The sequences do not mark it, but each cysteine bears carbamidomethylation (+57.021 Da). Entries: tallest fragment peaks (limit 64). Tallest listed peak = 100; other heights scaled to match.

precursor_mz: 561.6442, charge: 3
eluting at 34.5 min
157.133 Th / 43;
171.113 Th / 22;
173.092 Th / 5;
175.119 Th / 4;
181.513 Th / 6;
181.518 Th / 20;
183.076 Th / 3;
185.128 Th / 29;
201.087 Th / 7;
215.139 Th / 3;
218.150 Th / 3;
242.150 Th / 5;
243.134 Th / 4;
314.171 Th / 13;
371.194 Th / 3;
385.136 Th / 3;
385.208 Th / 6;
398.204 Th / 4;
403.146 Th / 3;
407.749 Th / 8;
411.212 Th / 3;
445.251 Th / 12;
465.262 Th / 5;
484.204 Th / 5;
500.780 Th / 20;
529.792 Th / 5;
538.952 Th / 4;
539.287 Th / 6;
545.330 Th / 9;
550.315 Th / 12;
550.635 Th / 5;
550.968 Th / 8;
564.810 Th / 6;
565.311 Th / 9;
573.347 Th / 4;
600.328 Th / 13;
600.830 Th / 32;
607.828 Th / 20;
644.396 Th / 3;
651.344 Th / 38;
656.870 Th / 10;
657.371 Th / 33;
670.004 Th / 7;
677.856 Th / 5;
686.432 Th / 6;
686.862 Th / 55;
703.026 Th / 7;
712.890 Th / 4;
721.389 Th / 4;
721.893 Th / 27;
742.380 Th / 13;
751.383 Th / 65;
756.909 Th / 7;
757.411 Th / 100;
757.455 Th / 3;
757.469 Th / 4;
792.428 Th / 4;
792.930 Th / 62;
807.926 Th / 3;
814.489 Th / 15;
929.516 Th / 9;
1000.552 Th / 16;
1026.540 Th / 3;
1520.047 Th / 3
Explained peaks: y1 (175.119); y10++ (564.810); y11++ (600.328); y12++ (656.870); y13++ (721.389); y14++ (756.909); y15++ (792.428); b2 (171.113); b3 (242.150); b4 (371.194)
Top hit: VAAELAAVRAENEALR
Certainty: highly likely
Mods: none
Calculated mass: 1681.9111 Da
Mass error: -0.2 ppm
Explained intensity: 9%
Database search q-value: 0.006
Protein: Uncharacterized protein (CHLRE_07g325751v5, A0A2K3DJH0)
Taxon: Chlamydomonas reinhardtii
Measured neutral mass: 1681.911 Da

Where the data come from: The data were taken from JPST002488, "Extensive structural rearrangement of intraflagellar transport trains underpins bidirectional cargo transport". Species of origin: Chlamydomonas reinhardtii. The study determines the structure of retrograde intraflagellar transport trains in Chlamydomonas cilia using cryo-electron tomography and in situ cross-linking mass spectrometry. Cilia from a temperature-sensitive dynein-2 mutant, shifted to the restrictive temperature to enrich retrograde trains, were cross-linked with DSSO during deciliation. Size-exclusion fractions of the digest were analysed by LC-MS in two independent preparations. The enzyme used for digestion was trypsin. Mass spectrometer used: Orbitrap Eclipse.